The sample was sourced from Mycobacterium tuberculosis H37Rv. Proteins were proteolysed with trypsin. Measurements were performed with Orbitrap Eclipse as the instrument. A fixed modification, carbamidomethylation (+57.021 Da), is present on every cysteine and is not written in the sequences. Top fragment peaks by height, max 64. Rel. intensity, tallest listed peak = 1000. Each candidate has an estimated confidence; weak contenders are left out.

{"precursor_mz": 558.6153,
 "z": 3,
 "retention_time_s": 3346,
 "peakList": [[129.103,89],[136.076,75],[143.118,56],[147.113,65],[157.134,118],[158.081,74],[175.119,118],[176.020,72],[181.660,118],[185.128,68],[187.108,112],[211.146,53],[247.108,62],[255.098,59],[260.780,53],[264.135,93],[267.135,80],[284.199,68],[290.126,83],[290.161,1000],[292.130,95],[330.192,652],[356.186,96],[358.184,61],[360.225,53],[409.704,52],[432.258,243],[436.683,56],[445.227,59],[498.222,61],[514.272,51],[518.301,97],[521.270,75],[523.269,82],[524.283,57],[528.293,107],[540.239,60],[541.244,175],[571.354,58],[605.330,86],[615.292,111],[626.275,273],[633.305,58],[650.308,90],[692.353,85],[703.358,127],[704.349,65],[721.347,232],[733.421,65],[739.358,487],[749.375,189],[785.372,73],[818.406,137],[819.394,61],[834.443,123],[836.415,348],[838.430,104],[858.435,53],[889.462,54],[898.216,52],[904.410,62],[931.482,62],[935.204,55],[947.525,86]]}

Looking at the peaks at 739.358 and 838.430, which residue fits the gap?
A gap of 99.072 fits valine (V), residue mass 99.068.

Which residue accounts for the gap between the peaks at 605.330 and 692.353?
The gap amounts to 87.023; the matching residue is serine (S) at residue mass 87.032.

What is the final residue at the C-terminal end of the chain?
Lysine, symbol K.

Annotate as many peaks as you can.
* 147.113 = y1 +K
* 360.225 = y4 +AAA
* 518.301 = y6 +GT
* 605.330 = y7 +S
* 692.353 = y8 +S
* 749.375 = y9 +G
* 836.415 = y10 +S
* 498.222 = b5
* 626.275 = b7 +GA
* 739.358 = b8 +I
* 838.430 = b9 +V
* 129.103 = y1-H2O
* 818.406 = y10-H2O
* 819.394 = y10-NH3
* 409.704 = y10-H2O²⁺
* 721.347 = b8-H2O
* 284.199 = int(AIV)

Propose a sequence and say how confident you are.
TMGHAGAIVSGSSGTAAAK
Estimated probability: 0.99